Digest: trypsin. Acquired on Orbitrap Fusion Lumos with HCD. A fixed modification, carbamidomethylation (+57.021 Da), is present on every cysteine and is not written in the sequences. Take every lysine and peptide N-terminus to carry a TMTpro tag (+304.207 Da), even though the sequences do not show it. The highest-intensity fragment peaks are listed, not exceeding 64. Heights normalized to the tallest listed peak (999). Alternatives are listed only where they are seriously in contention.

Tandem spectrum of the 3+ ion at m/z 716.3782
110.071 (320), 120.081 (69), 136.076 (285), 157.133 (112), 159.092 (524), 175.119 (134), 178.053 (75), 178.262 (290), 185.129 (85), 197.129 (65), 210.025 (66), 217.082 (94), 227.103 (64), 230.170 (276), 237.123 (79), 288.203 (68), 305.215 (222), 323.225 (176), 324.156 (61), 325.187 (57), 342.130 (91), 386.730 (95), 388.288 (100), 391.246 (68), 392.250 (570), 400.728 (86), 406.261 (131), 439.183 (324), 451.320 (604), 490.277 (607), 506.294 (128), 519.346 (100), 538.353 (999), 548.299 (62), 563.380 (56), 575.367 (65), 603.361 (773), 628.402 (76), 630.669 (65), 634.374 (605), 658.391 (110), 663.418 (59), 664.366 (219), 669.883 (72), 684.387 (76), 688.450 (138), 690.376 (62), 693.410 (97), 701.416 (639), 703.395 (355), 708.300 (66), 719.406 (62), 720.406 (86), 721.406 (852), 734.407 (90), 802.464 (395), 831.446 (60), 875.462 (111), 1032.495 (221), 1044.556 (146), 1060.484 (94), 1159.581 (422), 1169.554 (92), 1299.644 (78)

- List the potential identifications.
  - TLDSPPEDWTYSK, probability 0.99

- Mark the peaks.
  - y2, 538.353
- b4, 721.406
- y3, 701.416
- b3, 634.374
- y1, 451.320
- imm. W, 159.092
- b8, 1159.581
- y4, 802.464
- b4-H2O, 703.395
- internal PPED, 439.183
- imm. Y, 136.076
- cleaved tag, 305.215
- b7, 1044.556
- b1, 406.261
- b2, 519.346
- a4, 693.410
- internal PED, 342.130
- y3-NH3, 684.387
- internal PE, 227.103
- internal PPE, 324.156